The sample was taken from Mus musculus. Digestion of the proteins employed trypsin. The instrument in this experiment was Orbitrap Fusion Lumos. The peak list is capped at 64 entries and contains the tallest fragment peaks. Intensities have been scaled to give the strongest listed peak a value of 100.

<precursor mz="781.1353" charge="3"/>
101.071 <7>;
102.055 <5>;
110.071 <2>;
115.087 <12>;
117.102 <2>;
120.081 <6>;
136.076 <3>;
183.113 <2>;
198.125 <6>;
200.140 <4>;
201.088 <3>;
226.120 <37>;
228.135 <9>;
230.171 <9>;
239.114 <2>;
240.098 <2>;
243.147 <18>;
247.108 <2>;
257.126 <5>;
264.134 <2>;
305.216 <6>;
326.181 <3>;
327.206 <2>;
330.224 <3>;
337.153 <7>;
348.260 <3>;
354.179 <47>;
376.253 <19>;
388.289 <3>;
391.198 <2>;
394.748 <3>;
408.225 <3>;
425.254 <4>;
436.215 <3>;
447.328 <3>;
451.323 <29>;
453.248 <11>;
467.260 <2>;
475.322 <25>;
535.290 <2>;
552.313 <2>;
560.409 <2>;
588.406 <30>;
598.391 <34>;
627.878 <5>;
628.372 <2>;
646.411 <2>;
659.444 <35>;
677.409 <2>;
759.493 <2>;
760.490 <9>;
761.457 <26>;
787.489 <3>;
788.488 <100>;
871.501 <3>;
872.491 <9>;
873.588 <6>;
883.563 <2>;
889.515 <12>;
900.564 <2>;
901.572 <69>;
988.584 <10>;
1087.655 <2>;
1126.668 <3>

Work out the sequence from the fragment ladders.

The precursor at m/z 781.1353, charge 3+, has a neutral mass of 2340.384 Da.

The y series goes from the C-terminus, and its starting value is water plus a proton (19.018):
y1 451.323: +432.305 = K(+304.21)
y2 598.391: +147.068 = F
y3 761.457: +163.066 = Y
y4 889.515: +128.058 = Q
y5 988.584: +99.069 = V
y6 1087.655: +99.071 = V
Interval from the last y ion to the full peptide (MH+): 1253.74 = residues left unassigned

The b series goes from the N-terminus, and its starting value is a proton (1.007):
b1 376.253: +375.246 = A with the terminal +304.21
b2 475.322: +99.069 = V
b3 588.406: +113.084 = L/I
b4 659.444: +71.038 = A
b5 788.488: +129.044 = E
b6 901.572: +113.084 = L/I

The complement of y 1087.655 lies 353.17 from b 901.572: residues left unassigned

That gives (+304.21)-AVLAEL<gap 353.17>VVQYFK(+304.21); these steps do not settle the rest. L is written for L/I.

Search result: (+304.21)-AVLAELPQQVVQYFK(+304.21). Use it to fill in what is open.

353.17 = PQQ (calculated 353.170)
Total: 2340.370 Da calculated, 2340.384 Da from the precursor.

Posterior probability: 99%
Peak annotations:
  101.07 imm Q
  102.06 imm E
  120.08 imm F
  136.08 imm Y
  198.13 internal-PQ-CO
  200.14 internal-QV-CO
  201.09 internal-AE
  226.12 internal-PQ
  228.14 internal-QV
  257.13 internal-QQ
  305.22 cleaved tag
  327.21 internal-QVV
  348.26 a(1)
  354.18 internal-PQQ
  376.25 b(1)
  391.20 internal-VQY
  447.33 a(2)
  451.32 y(1)
  453.25 internal-PQQV
  467.26 internal-LPQQ
  475.32 b(2)
  552.31 internal-PQQVV
  560.41 a(3)
  588.41 b(3)
  598.39 y(2)
  659.44 b(4)
  760.49 a(5)
  761.46 y(3)
  788.49 b(5)
  871.50 y(4)-H2O
  872.49 y(4)-NH3
  883.56 b(6)-H2O
  889.52 y(4)
  901.57 b(6)
  988.58 y(5)
  1087.66 y(6)